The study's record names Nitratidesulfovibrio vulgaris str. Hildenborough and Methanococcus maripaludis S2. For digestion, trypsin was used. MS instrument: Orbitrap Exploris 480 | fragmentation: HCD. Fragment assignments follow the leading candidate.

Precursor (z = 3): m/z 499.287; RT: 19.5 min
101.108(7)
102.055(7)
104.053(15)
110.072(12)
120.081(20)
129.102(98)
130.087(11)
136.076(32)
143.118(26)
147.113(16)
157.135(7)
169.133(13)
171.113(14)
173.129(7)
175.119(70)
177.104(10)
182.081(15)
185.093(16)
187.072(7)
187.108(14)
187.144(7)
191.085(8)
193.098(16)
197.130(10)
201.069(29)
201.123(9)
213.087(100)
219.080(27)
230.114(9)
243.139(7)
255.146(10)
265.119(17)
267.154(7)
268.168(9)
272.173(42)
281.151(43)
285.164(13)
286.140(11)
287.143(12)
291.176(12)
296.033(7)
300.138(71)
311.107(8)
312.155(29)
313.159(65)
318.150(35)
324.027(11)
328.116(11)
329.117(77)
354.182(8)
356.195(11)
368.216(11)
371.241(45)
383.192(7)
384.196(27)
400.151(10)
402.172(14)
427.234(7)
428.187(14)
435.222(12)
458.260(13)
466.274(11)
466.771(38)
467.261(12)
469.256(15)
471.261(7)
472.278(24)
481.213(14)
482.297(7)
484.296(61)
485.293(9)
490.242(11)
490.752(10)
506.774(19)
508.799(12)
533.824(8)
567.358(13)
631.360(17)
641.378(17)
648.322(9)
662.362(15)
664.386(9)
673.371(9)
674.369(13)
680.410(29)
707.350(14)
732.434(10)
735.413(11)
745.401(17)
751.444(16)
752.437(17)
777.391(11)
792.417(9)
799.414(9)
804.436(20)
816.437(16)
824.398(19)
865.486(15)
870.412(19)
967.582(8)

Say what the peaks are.
y1 +R = 175.119, y2 +P = 272.173, y3 +V = 371.241, y5 +M[Oxidation]I = 631.360, y6 +N = 745.401, y7 +A = 816.437, y8^2+ +V = 458.260, b4 = 484.296, b5^2+ +P = 291.176, b6 +V = 680.410, b7 +A = 751.444, b8 +N = 865.486, b9^2+ +M[Oxidation] = 506.774, y2-NH3 = 255.146, y5-CH4SO = 567.358, y7-NH3 = 799.414, b2-H2O^2+ = 120.081, b3-NH3 = 354.182, b3-H2O^2+ = 177.104, b4-H2O = 466.274, b4-NH3 = 467.261, a1 = 101.108, int(PVA) = 268.168, int(QNL) = 356.195, Imm-M = 104.053

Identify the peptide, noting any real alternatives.
KQNLPVANM[Oxidation]IVPR
Conf.: high, 99%